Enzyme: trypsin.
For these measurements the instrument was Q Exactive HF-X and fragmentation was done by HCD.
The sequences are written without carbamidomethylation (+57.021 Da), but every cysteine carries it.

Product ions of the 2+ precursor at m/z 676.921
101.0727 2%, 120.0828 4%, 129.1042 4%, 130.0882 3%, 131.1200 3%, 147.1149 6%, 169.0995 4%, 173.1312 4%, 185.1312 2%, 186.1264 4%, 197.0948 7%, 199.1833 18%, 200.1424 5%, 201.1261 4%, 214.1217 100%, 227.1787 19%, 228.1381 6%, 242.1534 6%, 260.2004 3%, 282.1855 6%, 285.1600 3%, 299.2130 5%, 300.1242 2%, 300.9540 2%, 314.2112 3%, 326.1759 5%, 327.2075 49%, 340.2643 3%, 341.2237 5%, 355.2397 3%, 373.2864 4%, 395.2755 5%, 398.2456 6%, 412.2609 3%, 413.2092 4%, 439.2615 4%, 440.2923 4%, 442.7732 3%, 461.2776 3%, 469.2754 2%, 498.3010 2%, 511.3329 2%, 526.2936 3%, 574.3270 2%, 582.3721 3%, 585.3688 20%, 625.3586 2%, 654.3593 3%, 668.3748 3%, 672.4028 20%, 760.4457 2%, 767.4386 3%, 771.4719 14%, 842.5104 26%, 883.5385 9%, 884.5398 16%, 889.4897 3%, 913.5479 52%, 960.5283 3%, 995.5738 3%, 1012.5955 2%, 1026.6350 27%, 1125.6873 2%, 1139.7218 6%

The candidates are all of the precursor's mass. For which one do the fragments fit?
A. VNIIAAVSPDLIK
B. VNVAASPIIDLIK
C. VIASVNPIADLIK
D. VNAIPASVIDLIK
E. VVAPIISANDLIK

Candidate A: VNIIAAVSPDLIK.

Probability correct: 0.99
What each peak is:
m/z 214.1217: b2
m/z 913.5479: y9
m/z 327.2075: b3
m/z 1026.6350: y10
m/z 842.5104: y8
m/z 672.4028: y6
m/z 585.3688: y5
m/z 227.1787: II internal
m/z 199.1833: II-CO internal
m/z 771.4719: y7
m/z 197.0948: b2-NH3
m/z 242.1534: AAV internal
m/z 228.1381: NI internal
m/z 1139.7218: y11
m/z 147.1149: y1
m/z 200.1424: NI-CO internal
m/z 341.2237: NII internal
m/z 299.2130: a3
m/z 326.1759: PDL internal
m/z 413.2092: SPDL internal
m/z 129.1042: y1-H2O
m/z 439.2615: PDLI internal
m/z 440.2923: b4
m/z 373.2864: y3
m/z 186.1264: a2
m/z 355.2397: IAAV internal
m/z 260.2004: y2
m/z 130.0882: y1-NH3
m/z 412.2609: NIIA internal
m/z 582.3721: b6
m/z 511.3329: b5
m/z 185.1312: IA internal
m/z 300.1242: SPD internal